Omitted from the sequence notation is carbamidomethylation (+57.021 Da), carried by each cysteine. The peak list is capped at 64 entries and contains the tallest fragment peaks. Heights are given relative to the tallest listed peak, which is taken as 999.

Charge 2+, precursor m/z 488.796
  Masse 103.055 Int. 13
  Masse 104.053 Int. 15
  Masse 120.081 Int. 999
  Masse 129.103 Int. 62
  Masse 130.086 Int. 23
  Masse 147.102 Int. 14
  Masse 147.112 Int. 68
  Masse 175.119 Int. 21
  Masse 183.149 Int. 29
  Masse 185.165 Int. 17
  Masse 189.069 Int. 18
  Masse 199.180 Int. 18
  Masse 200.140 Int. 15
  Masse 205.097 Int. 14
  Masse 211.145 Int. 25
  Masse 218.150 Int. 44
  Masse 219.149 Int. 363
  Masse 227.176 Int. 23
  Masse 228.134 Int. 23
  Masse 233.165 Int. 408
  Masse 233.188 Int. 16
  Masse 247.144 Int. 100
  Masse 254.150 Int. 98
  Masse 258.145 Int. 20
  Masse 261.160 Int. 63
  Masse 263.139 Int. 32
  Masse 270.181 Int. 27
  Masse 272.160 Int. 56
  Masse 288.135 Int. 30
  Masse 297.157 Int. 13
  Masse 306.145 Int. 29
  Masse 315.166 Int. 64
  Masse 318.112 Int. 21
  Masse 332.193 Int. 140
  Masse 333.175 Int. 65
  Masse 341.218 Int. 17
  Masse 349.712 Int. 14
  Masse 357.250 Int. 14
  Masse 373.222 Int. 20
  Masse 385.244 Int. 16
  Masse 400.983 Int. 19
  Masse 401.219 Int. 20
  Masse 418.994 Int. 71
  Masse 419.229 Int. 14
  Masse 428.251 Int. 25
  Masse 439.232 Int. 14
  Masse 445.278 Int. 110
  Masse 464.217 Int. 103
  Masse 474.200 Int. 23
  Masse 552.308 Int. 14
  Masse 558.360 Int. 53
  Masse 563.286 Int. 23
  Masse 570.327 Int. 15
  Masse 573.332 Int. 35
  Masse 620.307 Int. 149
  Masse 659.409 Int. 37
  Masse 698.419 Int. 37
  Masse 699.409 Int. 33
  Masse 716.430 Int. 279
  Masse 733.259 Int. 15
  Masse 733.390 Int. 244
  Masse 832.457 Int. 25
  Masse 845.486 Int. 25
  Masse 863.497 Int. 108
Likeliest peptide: IFGTILNAK [0.99]
Monoisotopic mass: 975.5753 Da
Share of listed intensity explained: 65%
Peak assignments: 120.081 -> immonium F, 129.103 -> y1-H2O, 130.086 -> y1-NH3, 147.112 -> y1, 199.180 -> int IL-CO, 200.140 -> y2-H2O, 205.097 -> int FG, 218.150 -> y2, 227.176 -> int IL, 228.134 -> int LN, 233.165 -> a2, 254.150 -> int GTI-H2O, 261.160 -> b2, 272.160 -> int GTI, 288.135 -> int FGT-H2O, 306.145 -> int FGT, 315.166 -> y3-NH3, 332.193 -> y3, 341.218 -> int ILN, 349.712 -> y7-H2O 2+, 385.244 -> int GTIL, 401.219 -> b4-H2O, 419.229 -> b4, 428.251 -> y4-NH3, 445.278 -> y4, 558.360 -> y5, 659.409 -> y6, 698.419 -> y7-H2O, 699.409 -> y7-NH3, 716.430 -> y7, 845.486 -> y8-H2O, 863.497 -> y8

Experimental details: Species sampled: Chlamydomonas reinhardtii. Sample details: strain: 21gr (CC-1690, mt+); genotype: wild type; material: cilia. Proteins were cut into peptides with trypsin. Spectra were acquired by HCD fragmentation; the instrument was Q Exactive HF.